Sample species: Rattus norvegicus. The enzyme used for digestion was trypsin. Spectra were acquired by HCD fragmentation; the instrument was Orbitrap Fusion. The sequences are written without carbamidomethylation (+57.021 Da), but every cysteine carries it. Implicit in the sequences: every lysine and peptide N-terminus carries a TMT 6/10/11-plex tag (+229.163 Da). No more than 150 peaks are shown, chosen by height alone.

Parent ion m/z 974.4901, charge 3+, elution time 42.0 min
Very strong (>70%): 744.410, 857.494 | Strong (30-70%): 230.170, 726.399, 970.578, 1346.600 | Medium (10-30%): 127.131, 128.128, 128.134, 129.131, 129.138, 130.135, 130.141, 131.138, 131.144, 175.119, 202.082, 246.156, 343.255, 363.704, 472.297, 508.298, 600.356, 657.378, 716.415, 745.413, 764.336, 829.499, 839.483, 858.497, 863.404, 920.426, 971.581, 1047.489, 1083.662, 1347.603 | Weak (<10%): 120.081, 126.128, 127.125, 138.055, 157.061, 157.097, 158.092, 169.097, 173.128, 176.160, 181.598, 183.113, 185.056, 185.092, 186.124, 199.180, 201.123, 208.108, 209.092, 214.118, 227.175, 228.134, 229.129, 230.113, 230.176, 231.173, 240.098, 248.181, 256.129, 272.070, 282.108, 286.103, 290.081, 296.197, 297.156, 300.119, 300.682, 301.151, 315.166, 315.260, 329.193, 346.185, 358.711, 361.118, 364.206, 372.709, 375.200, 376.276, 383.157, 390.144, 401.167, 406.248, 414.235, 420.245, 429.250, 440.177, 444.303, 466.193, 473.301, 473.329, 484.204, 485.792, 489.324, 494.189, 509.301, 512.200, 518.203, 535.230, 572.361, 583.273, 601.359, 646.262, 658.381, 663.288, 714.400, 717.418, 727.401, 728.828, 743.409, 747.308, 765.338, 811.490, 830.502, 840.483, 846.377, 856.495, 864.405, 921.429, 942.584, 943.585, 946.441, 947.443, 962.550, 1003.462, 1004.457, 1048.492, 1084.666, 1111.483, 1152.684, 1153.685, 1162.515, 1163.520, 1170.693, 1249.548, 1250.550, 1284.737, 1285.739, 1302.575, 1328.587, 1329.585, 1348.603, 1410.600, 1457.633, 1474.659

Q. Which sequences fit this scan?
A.
* IEQGSLILSNVQPSDTM[+15.9949]VTQCEAR - 99%

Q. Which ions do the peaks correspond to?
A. y1 (175.119), y2 (246.156), y3 (375.200), y4 (535.230), y5 (663.288), y6 (764.336), y7 (863.404), y9 (1111.483), y12 (1410.600), b1 (343.255), b2 (472.297), b3 (600.356), b4 (657.378), b5 (744.410), b6 (857.494), b7 (970.578), b8 (1083.662), b9 (1170.693), b10 (1284.737), y1-NH3 (158.092), y2-NH3 (229.129), y4-NH3 (518.203), y5-NH3 (646.262), y6-NH3 (747.308), y7-NH3 (846.377), y8-CH4SO (946.441), y9-CH4SO (1047.489), y10-CH4SO (1162.515), y11-CH4SO (1249.548), y12-CH4SO (1346.600), y13-CH4SO (1474.659), b5-H2O (726.399), b6-H2O (839.483), b9-H2O (1152.684), a1 (315.260), a2 (444.303), a3 (572.361), a5 (716.415), a6 (829.499), a7 (942.584), internal PS-CO (157.097), internal SL-CO (173.128), internal SL-H2O (183.113), internal PS (185.092), internal NV-CO (186.124), internal LI-CO (199.180), internal SL (201.123), internal SN (202.082), internal NV (214.118), internal LI (227.175), internal VQ (228.134), internal TQ (230.113), internal CE-H2O (272.070), internal PSD-H2O (282.108), internal CE (290.081), internal LSN-H2O (297.156), internal PSD (300.119), internal SNV (301.151), internal LSN (315.166), internal CEA (361.118), internal TQC (390.144), internal PSDT (401.167), internal LSNV (414.235), cleaved tag (230.170), reporter (126.128), reporter (127.125), reporter (127.131), reporter (128.128), reporter (128.134), reporter (129.131), reporter (129.138), reporter (130.135), reporter (130.141), reporter (131.138), reporter (131.144), cleaved tag 13C (231.173), b2 13C (473.301), b3 13C (601.359), b4 13C (658.381), a5 13C (717.418), b5-H2O 13C (727.401), b5 13C (745.413), y6 13C (765.338), a6 13C (830.502), b6-H2O 13C (840.483), b6 13C (858.497), y7 13C (864.405), a7 13C (943.585), y8-CH4SO 13C (947.443), b7 13C (971.581), y9-CH4SO 13C (1048.492), b8 13C (1084.666), b9-H2O 13C (1153.685), y10-CH4SO 13C (1163.520), y11-CH4SO 13C (1250.550), b10 13C (1285.739), y12-CH4SO 13C (1347.603), y12-CH4SO 13C2 (1348.603)

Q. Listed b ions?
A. b1, b2, b3, b4, b5, b6, b7, b8, b9 and b10.

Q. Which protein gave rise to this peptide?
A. Neural cell adhesion molecule L1 (L1cam, Q05695), residues 383 to 406 (shared; other genes: 1).